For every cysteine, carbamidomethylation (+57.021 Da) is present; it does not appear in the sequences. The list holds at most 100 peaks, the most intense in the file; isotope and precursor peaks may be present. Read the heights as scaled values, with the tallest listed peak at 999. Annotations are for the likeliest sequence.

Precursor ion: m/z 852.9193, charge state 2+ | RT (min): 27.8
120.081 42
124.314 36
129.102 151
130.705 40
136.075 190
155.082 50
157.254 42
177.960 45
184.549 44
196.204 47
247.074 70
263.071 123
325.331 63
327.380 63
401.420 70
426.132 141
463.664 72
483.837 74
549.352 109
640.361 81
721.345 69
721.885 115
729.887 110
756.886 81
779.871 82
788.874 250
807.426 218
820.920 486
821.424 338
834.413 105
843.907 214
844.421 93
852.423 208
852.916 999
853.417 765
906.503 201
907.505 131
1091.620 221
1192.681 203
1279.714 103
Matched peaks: immonium F = 120.081, y1-H2O+ = 129.102, immonium Y = 136.075, b2+ = 263.071, b3+ = 426.132, y4+ = 549.352, y11++ = 640.361, y12++ = 721.885, b13++ = 779.871, y6+ = 807.426, precursor-CH4SO++ = 820.920, precursor-CH4SO++ isotope = 821.424, precursor-H2O++ = 843.907, precursor-NH3++ = 844.421, precursor++ = 852.916, precursor++ isotope = 853.417, y7+ = 906.503, y7+ isotope = 907.505, y9+ = 1091.620, y10+ = 1192.681, y11+ = 1279.714
Putative peptide: M(+15.99)DYSTGKVEEVFRK
Confidence: very high, 99%
PTMs: oxidation on M1; Formula: C74H117N19O25S; Monoisotopic mass: 1703.8189 Da; Intensity explained: 76%; Bond coverage: 8 of 13; From protein: GGGtGRT protein (ANACAC_01373, B0MCT1); Residues: 177-190; Organism: Anaerostipes caccae; Observed mass: 1703.824 Da; Order not shown by the fragments: M1-D2, G6-K7, V11-R13

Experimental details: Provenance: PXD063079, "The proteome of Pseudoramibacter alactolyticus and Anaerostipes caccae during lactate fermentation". Species in the dataset: Anaerostipes caccae and Pseudoramibacter alactolyticus. Sample conditions: material: cells; time: mid-exponential phase. Peptides were produced with trypsin as the protease. Acquired on Q Exactive with HCD.